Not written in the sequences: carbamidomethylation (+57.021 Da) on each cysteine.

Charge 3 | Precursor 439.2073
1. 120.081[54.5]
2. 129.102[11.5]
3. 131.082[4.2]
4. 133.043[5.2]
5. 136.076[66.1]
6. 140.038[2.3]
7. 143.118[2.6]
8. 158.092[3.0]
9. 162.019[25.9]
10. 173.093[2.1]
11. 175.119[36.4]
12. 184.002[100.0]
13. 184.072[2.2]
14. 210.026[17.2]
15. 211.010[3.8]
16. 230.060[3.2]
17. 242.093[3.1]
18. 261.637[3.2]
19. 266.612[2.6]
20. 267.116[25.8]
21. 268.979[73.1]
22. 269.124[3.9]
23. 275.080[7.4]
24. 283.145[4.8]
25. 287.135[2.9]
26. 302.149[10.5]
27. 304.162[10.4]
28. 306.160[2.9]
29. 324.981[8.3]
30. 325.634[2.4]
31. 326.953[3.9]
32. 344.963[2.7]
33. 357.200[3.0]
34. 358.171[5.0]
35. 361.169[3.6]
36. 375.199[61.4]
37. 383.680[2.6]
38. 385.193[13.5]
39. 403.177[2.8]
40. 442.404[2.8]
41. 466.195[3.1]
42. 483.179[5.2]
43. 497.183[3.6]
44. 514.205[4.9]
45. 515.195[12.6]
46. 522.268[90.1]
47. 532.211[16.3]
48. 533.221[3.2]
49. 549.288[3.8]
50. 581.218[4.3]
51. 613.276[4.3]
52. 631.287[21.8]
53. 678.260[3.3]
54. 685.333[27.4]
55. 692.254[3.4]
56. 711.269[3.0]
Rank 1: CNKEVYFAER (confidence 0.99)
Modified residues: only the fixed ones | Calculated mass: 1314.6027 Da | Mass error: -2.0 ppm | Backbone bonds with an ion: 8 of 9 | Source protein: Cysteine-rich protein 1 (CRIP1, P50238) | Neutral mass: 1314.600 Da
Peak assignments: F immonium 120.081 | a1 133.043 | Y immonium 136.076 | y1-NH3 158.092 | y1 175.119 | y4 2+ 261.637 | b4 2+ 266.612 | b2 275.080 | y2-NH3 287.135 | y2 304.162 | y3-NH3 358.171 | y3 375.199 | b3 403.177 | b4-H2O 514.205 | b4-NH3 515.195 | y4 522.268 | b5-H2O 613.276 | b5 631.287 | y5 685.333

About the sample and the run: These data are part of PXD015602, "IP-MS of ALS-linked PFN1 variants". Sample source (organism): Homo sapiens. Proteins were cut into peptides with trypsin. Instrument: Q Exactive, HCD.